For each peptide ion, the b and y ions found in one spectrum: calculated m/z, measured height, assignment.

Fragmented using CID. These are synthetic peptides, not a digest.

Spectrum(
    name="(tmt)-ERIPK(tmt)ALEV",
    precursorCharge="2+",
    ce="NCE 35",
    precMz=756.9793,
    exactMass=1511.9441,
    ms2=[
    (359.213, 3, "b1"),
    (499.826, 2, "y7^2+"),
    (515.314, 13, "b2"),
    (541.858, 16, "b5^2+"),
    (577.377, 56, "b6^2+"),
    (628.398, 8, "b3"),
    (633.919, 51, "b7^2+"),
    (698.440, 100, "b8^2+"),
    (725.451, 11, "b4"),
    (788.508, 1, "y5"),
    (885.561, 24, "y6"),
    (998.645, 13, "y7"),
    (1154.746, 4, "y8"),
    (1266.830, 3, "b7")
]
)

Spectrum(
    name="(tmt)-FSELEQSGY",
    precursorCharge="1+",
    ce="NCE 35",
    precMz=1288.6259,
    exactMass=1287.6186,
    ms2=[
    (377.239, 5, "b1"),
    (464.271, 9, "b2"),
    (593.313, 48, "b3"),
    (706.397, 41, "b4"),
    (835.440, 99, "b5"),
    (912.395, 1, "y8"),
    (963.498, 100, "b6"),
    (1050.531, 71, "b7"),
    (1107.552, 47, "b8")
]
)

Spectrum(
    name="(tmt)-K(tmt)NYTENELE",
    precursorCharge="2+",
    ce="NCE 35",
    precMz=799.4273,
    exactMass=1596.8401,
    ms2=[
    (483.295, 3, "b4^2+"),
    (547.816, 13, "b5^2+"),
    (587.428, 3, "b1"),
    (604.837, 19, "b6^2+"),
    (669.359, 100, "b7^2+"),
    (701.471, 2, "b2"),
    (725.901, 60, "b8^2+"),
    (734.320, 3, "y6"),
    (864.534, 2, "b3"),
    (965.582, 2, "b4"),
    (1094.625, 4, "b5"),
    (1208.668, 2, "b6"),
    (1337.710, 2, "b7")
]
)

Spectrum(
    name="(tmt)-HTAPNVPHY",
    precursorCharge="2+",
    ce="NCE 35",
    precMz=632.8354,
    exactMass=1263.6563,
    ms2=[
    (319.140, 9, "y2"),
    (367.229, 4, "b1"),
    (375.708, 5, "b5^2+"),
    (399.201, 2, "y7^2+"),
    (416.193, 47, "y3"),
    (425.243, 13, "b6^2+"),
    (468.277, 3, "b2"),
    (473.769, 7, "b7^2+"),
    (515.261, 2, "y4"),
    (539.314, 19, "b3"),
    (542.298, 27, "b8^2+"),
    (726.357, 8, "y6"),
    (750.410, 11, "b5"),
    (797.394, 2, "y7"),
    (849.478, 100, "b6"),
    (898.442, 3, "y8"),
    (946.531, 2, "b7")
]
)

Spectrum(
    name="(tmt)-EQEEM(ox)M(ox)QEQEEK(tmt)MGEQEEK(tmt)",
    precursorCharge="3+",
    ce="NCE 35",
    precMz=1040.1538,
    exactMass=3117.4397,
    ms2=[
    (505.318, 25, "y2"),
    (616.314, 25, "b3"),
    (745.357, 50, "b4"),
    (762.419, 25, "y4"),
    (911.966, 25, "y11^2+"),
    (948.484, 50, "y6"),
    (976.488, 100, "y12^2+"),
    (1020.469, 75, "b12^2+"),
    (1307.572, 25, "b17^2+"),
    (1372.093, 50, "b18^2+")
]
)

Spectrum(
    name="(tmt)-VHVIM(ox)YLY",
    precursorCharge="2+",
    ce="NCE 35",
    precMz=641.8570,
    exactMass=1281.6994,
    ms2=[
    (295.165, 1, "y2"),
    (329.239, 1, "b1"),
    (339.729, 1, "b4^2+"),
    (413.246, 29, "b5^2+"),
    (458.229, 2, "y3"),
    (466.298, 2, "b2"),
    (494.778, 100, "b6^2+"),
    (551.320, 65, "b7^2+"),
    (565.366, 4, "b3"),
    (605.264, 4, "y4"),
    (678.450, 8, "b4"),
    (825.485, 6, "b5"),
    (988.549, 3, "b6")
]
)